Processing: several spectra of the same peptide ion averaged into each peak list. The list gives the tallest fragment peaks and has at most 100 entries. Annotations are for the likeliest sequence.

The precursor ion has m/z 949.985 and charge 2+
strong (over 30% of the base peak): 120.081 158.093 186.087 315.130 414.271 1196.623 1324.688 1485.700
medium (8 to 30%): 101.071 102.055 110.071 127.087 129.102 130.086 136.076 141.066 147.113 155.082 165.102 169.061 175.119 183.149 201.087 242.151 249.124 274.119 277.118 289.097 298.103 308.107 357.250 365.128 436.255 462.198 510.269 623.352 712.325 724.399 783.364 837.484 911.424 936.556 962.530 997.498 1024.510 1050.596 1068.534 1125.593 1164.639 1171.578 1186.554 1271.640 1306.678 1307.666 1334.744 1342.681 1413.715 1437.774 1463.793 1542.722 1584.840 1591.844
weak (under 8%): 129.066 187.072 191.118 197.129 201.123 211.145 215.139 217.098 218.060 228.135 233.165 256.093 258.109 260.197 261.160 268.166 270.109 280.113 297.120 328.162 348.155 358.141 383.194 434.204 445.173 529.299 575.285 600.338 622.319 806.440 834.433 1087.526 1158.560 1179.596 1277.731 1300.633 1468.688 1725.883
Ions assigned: 186.09 (b2+) | 315.13 (b3+) | 120.08 (immonium F) | 158.09 (a2+) | 1196.62 (y12+) | 414.27 (y4+) | 1485.70 (b14+) | 1324.69 (y13+) | 147.11 (y1+) | 1125.59 (y11+) | 462.20 (b4+) | 155.08 (int. GP) | 962.53 (y10+) | 102.06 (immonium E) | 129.10 (y1-H2O+) | 1437.77 (y14+) | 130.09 (y1-NH3+) | 183.15 (int. PL-CO) | 1307.67 (y13-NH3+) | 298.10 (b3-NH3+) | 357.25 (y3+) | 1542.72 (b15+) | 277.12 (int. EF) | 1584.84 (y15+) | 249.12 (int. EF-CO) | 169.06 (b2-NH3+) | 136.08 (immonium Y) | 201.09 (int. AE) | 127.09 (int. GP-CO) | 242.15 (int. LQ) | 101.07 (immonium Q) | 1306.68 (y13-H2O+) | 348.16 (int. AEF) | 260.20 (y2+) | 233.17 (int. FL-CO) | 211.15 (int. PL) | 806.44 (y8+) | 1179.60 (y12-NH3+) | 297.12 (b3-H2O+) | 445.17 (b4-NH3+) | 622.32 (y6+) | 268.17 (int. GPL) | 575.29 (b5+) | 261.16 (int. FL) | 228.14 (int. GVA) | 434.20 (a4+)
Ranking:
1. NAEFLQAYGVAIADGPLK, carrying a sodium ion in place of a proton (+21.982 Da) at an undetermined site, probability 0.99

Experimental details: The biological material was derived from Escherichia coli. Ions fragmented via HCD.